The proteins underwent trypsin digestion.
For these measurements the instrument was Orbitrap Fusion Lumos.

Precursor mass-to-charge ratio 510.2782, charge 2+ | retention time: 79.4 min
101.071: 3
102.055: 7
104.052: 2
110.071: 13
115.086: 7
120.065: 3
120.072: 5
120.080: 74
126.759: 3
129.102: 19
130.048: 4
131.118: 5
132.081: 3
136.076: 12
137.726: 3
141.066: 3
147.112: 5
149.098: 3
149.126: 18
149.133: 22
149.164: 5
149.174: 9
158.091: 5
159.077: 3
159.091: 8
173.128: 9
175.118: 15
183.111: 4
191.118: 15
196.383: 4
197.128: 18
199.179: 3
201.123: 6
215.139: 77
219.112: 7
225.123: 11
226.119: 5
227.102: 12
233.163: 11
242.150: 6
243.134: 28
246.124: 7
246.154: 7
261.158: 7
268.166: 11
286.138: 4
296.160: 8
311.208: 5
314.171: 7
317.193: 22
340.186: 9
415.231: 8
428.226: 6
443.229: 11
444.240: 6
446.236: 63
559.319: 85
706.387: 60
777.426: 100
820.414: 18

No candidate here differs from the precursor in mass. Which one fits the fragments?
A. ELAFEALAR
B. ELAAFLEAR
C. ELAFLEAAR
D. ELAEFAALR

Candidate C.

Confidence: confident, 99%
Fragment annotation:
y(1): 175.118
y(2): 246.154
y(3): 317.193
y(4): 446.236
y(5): 559.319
y(6): 706.387
y(7): 777.426
b(2): 243.134
b(3): 314.171
y(1)-17: 158.091
y(4)-18: 428.226
b(2)-18: 225.123
b(3)-18: 296.160
b(4)-18: 443.229
a(1): 102.055
a(2): 215.139
int. AF-28: 191.118
int. AF: 219.112
int. FL-28: 233.163
int. FL: 261.158
immonium F: 120.080